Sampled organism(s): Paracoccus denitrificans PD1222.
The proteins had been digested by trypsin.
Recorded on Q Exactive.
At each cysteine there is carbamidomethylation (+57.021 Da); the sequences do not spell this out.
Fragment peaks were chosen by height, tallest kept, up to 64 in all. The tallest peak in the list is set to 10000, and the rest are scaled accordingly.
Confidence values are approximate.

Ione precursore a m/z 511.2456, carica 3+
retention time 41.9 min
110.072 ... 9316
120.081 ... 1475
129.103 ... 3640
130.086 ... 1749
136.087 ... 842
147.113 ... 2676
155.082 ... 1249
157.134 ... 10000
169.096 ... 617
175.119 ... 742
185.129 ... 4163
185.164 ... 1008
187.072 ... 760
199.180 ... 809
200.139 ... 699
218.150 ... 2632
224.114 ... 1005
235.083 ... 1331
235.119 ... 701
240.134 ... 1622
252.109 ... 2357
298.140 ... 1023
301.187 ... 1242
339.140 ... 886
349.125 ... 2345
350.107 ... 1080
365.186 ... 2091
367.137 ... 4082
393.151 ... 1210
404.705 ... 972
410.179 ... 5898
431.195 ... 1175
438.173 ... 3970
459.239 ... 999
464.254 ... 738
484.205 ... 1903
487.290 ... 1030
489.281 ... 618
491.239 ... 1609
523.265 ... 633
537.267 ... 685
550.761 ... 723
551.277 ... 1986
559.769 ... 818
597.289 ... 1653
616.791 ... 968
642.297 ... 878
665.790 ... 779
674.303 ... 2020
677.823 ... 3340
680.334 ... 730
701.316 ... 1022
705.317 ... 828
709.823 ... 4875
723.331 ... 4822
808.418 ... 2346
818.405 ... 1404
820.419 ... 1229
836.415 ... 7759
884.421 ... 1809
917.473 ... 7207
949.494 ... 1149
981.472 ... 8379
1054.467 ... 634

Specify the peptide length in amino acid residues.
A total of 14 residues.

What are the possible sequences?
LADNHPGFESVM[Oxidation]AK
Confidence: very strong

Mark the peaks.
110.072: imm H
120.081: imm F
129.103: y1-H2O
130.086: y1-NH3
147.113: y1
155.082: internal PG
157.134: a2
185.129: b2
187.072: internal AD
200.139: y2-H2O
218.150: y2
224.114: internal NH-CO
235.119: internal HP
252.109: internal NH
301.187: y3-CH4SO
365.186: y3
367.137: internal DNH
431.195: internal PGFE
438.173: internal ADNH
459.239: y9-CH4SO(2+)
464.254: y4
487.290: y5-CH4SO
491.239: y9(2+)
550.761: y10-H2O(2+)
559.769: y10(2+)
616.791: y11(2+)
665.790: y12-NH3(2+)
674.303: y12(2+)
677.823: y13-CH4SO(2+)
680.334: y6
701.316: y13-NH3(2+)
709.823: y13(2+)
820.419: y8-CH4SO
884.421: y8
917.473: y9-CH4SO
981.472: y9